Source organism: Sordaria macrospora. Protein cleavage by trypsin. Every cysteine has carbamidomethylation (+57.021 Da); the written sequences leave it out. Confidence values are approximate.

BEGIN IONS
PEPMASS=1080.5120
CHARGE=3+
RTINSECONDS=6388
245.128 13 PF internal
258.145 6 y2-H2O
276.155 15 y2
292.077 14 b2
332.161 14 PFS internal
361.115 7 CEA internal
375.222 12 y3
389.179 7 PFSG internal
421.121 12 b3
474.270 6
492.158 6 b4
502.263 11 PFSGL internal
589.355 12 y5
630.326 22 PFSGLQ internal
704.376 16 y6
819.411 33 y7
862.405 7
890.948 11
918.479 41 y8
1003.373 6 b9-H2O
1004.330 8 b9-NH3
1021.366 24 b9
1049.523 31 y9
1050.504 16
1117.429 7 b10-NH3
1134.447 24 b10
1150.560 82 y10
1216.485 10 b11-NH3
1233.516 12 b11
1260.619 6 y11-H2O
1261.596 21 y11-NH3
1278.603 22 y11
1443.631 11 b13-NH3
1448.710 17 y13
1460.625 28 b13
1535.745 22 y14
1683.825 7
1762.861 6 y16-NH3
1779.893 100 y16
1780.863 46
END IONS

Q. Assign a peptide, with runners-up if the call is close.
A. MCEAGQNTELVNLPFSGLQTMVDDTLVEK
Chance of being right: 99%
Other contenders: none in contention

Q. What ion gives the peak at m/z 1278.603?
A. Identity of m/z 1278.603: y11 - the last 11 residues (QTMVDDTLVEK), charge 1+.

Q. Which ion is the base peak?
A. m/z 1779.893 is y16: the last 16 residues (PFSGLQTMVDDTLVEK), charge 1+.

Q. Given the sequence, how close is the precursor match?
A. m/z calculated: 1080.5138. Resulting error: -1.7 ppm.

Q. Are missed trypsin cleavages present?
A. No.